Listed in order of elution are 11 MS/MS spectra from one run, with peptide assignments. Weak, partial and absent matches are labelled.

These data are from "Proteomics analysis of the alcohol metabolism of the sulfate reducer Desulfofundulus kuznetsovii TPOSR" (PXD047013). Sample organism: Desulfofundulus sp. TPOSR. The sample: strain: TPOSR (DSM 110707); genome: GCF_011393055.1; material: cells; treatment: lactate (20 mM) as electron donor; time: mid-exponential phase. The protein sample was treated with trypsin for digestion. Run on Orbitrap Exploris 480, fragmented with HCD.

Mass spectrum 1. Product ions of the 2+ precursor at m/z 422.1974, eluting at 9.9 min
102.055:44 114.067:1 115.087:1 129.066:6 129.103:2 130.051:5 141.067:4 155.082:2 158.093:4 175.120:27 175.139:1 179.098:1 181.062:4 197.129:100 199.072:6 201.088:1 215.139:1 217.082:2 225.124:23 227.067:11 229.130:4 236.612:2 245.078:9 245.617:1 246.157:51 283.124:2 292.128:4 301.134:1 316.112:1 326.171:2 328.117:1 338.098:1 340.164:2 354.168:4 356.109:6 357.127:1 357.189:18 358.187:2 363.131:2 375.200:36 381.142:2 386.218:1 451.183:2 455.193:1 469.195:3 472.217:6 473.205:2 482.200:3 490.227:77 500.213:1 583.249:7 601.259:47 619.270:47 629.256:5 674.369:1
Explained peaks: {"175.120": "y1 +R", "246.157": "y2 +A", "375.200": "y3 +E", "490.227": "y4 +D", "245.617": "y4(2+)", "601.259": "y5 +E(-18.01)", "301.134": "y5(2+)", "354.168": "b3 +ELE(-18.01)", "469.195": "b4 +D", "158.093": "y1-17", "229.130": "y2-17", "357.189": "y3-18", "472.217": "y4-18", "473.205": "y4-17", "236.612": "y4-18(2+)", "583.249": "y5-18", "292.128": "y5-18(2+)", "225.124": "b2-18", "451.183": "b4-18", "102.055": "a1", "215.139": "a2", "326.171": "a3", "199.072": "int(E(-18.01)D-28)", "201.088": "int(EA)", "217.082": "int(DE-28)", "227.067": "int(E(-18.01)D)", "245.078": "int(DE)", "338.098": "int(E(-18.01)DE-18)", "356.109": "int(E(-18.01)DE)"}
Candidate: ELE(-18.01)DEAR
Est. probability: 0.80
Other possibilities: n/a

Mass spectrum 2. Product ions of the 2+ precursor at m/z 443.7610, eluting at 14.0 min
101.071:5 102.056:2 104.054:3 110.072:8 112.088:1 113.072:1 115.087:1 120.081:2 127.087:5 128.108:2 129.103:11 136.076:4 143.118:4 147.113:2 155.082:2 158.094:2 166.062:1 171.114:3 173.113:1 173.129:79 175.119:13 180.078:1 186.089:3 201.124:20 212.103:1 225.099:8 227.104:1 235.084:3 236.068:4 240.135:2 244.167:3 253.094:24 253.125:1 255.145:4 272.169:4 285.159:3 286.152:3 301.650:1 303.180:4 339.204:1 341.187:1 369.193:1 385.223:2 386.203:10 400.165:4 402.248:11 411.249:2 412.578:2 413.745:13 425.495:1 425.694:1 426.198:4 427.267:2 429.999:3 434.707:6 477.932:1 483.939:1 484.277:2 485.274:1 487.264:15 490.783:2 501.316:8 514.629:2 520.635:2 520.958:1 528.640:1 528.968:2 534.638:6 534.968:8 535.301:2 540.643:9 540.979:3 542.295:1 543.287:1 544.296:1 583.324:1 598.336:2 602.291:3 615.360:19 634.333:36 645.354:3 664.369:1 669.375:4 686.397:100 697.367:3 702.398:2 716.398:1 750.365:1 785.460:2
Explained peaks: {"175.119": "y1 +R", "303.180": "y2 +Q", "402.248": "y3 +V", "501.316": "y4 +V", "615.360": "y5 +N", "686.397": "y6 +A", "785.460": "y7 +V", "201.124": "b2 +TV", "386.203": "b4 +AN", "485.274": "b5 +V", "158.094": "y1-17", "286.152": "y2-17", "385.223": "y3-17", "598.336": "y5-17", "669.375": "y6-17", "173.129": "a2", "244.167": "a3", "143.118": "int(VA-28)", "171.114": "int(VA)", "186.089": "int(AN)", "285.159": "int(VAN)", "101.071": "imm(Q)", "112.088": "imm(R-17)"}
Candidate: TVANVVQR
Est. probability: 0.99
Other possibilities: n/a

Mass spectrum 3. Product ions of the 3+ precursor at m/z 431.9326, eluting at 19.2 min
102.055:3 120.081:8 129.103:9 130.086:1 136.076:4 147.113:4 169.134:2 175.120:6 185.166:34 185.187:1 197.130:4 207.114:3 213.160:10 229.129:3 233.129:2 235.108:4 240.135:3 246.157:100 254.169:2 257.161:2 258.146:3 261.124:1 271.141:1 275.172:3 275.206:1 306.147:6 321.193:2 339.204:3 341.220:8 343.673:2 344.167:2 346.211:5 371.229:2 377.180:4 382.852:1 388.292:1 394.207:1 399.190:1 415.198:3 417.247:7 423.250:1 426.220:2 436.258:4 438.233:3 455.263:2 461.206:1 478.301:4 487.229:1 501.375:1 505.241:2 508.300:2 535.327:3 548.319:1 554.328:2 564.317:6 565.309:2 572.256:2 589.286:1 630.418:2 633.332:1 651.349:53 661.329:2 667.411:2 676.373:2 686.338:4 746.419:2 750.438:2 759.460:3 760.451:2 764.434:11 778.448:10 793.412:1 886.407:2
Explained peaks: none made
Candidate: no confident match

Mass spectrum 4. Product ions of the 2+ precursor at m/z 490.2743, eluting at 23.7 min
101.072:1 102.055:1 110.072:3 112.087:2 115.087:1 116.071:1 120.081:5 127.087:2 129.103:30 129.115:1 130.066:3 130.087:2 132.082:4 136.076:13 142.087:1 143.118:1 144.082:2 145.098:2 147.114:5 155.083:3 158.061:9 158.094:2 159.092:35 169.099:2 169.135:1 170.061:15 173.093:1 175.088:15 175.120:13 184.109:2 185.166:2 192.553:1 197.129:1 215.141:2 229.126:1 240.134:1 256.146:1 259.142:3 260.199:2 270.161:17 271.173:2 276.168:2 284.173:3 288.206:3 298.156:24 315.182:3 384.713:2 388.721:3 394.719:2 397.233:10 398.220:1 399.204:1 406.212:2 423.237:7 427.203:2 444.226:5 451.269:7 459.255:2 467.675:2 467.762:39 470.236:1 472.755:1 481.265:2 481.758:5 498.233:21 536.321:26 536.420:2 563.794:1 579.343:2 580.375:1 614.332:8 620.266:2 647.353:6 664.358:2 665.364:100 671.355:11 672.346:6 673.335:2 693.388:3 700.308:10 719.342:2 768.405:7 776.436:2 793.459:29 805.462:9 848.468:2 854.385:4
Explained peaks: {"175.120": "y1 +R", "276.168": "y2 +T", "423.237": "y3 +F", "536.321": "y4 +L", "665.364": "y5 +E", "793.459": "y6 +K", "397.233": "y6(2+)", "315.182": "b2 +WK", "444.226": "b3 +E", "158.094": "y1-17", "259.142": "y2-17", "406.212": "y3-17", "647.353": "y5-18", "776.436": "y6-17", "388.721": "y6-17(2+)", "298.156": "b2-17", "427.203": "b3-17", "481.265": "precursor-18(2+)", "481.758": "precursor-17(2+)", "102.055": "imm(E)", "112.087": "imm(R-17)", "120.081": "imm(F)", "129.115": "imm(R)", "159.092": "imm(W)"}
Candidate: WKELFTR
Est. probability: 0.99
Other possibilities: n/a

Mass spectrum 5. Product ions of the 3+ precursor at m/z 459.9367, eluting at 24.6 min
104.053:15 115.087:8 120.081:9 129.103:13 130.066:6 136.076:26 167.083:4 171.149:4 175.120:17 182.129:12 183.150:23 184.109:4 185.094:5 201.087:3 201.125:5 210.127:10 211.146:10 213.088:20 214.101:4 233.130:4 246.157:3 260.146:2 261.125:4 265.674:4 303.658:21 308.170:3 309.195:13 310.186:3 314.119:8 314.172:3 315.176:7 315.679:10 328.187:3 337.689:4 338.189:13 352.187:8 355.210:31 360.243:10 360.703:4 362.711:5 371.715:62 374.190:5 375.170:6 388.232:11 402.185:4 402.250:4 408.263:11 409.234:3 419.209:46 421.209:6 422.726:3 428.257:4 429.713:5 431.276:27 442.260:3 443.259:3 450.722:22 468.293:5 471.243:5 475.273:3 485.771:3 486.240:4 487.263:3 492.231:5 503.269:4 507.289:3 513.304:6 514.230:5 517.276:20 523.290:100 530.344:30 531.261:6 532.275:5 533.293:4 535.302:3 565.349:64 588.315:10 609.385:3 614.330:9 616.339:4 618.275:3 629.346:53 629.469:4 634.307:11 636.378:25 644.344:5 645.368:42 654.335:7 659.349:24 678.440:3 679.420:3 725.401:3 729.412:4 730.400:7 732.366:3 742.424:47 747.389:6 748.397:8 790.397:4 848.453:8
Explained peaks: none made
Candidate: none found

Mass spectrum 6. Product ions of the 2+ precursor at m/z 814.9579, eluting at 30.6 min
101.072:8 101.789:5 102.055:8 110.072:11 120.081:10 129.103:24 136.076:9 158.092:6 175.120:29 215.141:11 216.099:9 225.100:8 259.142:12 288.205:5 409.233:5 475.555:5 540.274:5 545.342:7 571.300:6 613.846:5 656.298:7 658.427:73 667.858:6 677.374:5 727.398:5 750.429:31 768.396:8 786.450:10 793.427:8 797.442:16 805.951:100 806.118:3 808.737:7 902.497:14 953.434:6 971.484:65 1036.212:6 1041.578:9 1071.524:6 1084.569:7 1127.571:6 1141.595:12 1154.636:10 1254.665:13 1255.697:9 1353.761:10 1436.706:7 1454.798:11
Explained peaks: none made
Candidate: not identified

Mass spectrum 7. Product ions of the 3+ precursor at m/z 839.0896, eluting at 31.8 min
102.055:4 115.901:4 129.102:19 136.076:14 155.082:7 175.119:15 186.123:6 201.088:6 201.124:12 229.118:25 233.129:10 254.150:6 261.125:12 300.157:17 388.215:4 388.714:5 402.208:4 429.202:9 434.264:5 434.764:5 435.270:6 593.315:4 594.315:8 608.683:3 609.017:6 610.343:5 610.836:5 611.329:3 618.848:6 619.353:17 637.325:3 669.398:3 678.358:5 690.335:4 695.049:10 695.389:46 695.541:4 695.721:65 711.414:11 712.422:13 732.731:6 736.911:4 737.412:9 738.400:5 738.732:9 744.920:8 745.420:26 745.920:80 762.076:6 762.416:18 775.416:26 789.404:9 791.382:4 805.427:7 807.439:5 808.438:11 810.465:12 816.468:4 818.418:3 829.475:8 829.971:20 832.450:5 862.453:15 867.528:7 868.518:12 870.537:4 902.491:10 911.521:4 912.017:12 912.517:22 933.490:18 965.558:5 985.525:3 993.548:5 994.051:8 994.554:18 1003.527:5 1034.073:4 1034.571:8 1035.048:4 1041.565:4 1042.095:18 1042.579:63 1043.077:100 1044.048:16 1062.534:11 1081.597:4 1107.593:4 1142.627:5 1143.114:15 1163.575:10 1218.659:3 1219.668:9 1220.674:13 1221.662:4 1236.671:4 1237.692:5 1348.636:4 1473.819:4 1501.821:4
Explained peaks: {"175.119": "y1 +R", "678.358": "y6", "775.416": "y7 +P", "388.215": "y7(2+)", "862.453": "y8 +S", "933.490": "y9 +A", "1062.534": "y10 +E", "1163.575": "y11 +T", "1348.636": "y13 +GQ", "690.335": "b6", "789.404": "b7 +V", "902.491": "b8 +I", "1003.527": "b9 +T", "791.382": "b14(2+)", "637.325": "y12-18(2+)", "985.525": "b9-18", "102.055": "imm(E)", "136.076": "imm(Y)", "388.714": "y7(2+) M+1"}
Candidate: MGMKEIVITYGQTEASPGITMTR with an M+1 precursor
Est. probability: 0.90
Other possibilities: n/a

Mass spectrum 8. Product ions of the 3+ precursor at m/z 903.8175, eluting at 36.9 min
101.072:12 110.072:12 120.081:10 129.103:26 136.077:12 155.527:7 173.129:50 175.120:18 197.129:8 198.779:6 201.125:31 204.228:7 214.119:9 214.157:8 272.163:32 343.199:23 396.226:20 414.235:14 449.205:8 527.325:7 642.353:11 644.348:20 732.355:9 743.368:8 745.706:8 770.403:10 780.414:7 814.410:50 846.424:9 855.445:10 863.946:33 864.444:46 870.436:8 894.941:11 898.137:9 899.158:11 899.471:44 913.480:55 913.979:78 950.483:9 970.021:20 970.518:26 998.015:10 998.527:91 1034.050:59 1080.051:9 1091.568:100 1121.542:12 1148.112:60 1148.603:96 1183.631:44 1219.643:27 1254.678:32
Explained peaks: {"175.120": "y1 +R", "644.348": "y5", "814.410": "y14(2+)", "863.946": "y15(2+) +V", "913.480": "y16(2+) +V", "970.021": "y17(2+) +L", "998.527": "y18(2+) +G", "1034.050": "y19(2+) +A", "1091.568": "y20(2+) +D", "1148.112": "y21(2+) +L", "1183.631": "y22(2+) +A", "1254.678": "y24(2+) +AA", "201.125": "b2 +TV", "272.163": "b3 +A", "343.199": "b4 +A", "414.235": "b5 +A", "527.325": "b6 +L", "642.353": "b7 +D", "770.403": "b9 +AG", "855.445": "y15-17(2+)", "396.226": "b5-18", "173.129": "a2", "197.129": "int(VP)", "214.119": "int(AAA)", "101.072": "imm(Q)", "120.081": "imm(F)", "864.444": "y15(2+) M+1", "913.979": "y16(2+) M+1", "970.518": "y17(2+) M+1"}
Candidate: TVAAALDAGLVVPAGDRFNPEQPMLR with an M+1 precursor
Est. probability: 0.99
Other possibilities: n/a

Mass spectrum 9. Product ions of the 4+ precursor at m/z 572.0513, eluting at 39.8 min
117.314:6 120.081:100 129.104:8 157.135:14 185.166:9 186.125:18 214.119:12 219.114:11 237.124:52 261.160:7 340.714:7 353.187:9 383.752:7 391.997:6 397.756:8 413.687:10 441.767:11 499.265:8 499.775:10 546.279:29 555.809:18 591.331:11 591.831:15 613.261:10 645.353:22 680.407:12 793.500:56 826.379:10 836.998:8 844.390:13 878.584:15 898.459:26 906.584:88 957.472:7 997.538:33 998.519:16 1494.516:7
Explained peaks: {"546.279": "y4", "645.353": "y5 +V", "898.459": "y8 +D(-18.01)GV", "997.538": "y9 +V", "499.265": "y9(2+)", "555.809": "y10(2+) +L", "591.331": "y11(2+) +A", "214.119": "b2 +NV", "844.390": "b9", "957.472": "b10 +L", "826.379": "b9-18", "413.687": "b9-18(2+)", "186.125": "a2", "219.114": "int(FA)", "261.160": "int(LF)", "353.187": "int(VD(-18.01)GV)", "120.081": "imm(F)", "591.831": "y11(2+) M+1"}
Candidate: NVGKGGDDTLFALVD(-18.01)GVVSFHR
Est. probability: 0.40
Other possibilities: n/a

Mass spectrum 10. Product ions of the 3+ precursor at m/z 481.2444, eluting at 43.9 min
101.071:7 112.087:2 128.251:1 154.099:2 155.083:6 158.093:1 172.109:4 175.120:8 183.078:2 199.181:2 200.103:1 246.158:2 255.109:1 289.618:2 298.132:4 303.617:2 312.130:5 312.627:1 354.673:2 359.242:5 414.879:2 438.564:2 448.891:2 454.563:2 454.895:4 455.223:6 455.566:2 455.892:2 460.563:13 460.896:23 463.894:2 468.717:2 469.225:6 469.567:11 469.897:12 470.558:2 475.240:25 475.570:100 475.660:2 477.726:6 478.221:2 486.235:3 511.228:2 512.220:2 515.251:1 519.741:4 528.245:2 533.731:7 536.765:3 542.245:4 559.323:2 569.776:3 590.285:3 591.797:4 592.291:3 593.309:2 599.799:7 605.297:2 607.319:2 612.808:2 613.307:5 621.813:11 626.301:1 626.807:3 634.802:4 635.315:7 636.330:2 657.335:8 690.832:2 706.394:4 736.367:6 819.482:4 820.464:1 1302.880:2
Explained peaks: none made
Candidate: no reliable match

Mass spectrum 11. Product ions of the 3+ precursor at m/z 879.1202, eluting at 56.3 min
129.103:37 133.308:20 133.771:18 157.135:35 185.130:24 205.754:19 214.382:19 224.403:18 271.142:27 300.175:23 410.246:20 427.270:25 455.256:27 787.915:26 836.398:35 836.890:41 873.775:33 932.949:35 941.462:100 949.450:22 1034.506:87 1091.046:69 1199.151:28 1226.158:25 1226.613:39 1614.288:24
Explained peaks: {"949.450": "y8", "836.398": "y14(2+)", "941.462": "y16(2+) +PI", "1034.506": "y17(2+) +W", "1091.046": "y18(2+) +L", "185.130": "b2 +LA", "455.256": "b5 +NGV", "129.103": "y1-18", "932.949": "y16-17(2+)", "157.135": "a2", "427.270": "a5", "271.142": "int(NGV)"}
Candidate: LANGVLWPIPIVFDISTEEINEK and a calcium ion in place of two protons (+37.947 Da), position not fixed by the fragments
Est. probability: 0.40
Other possibilities: n/a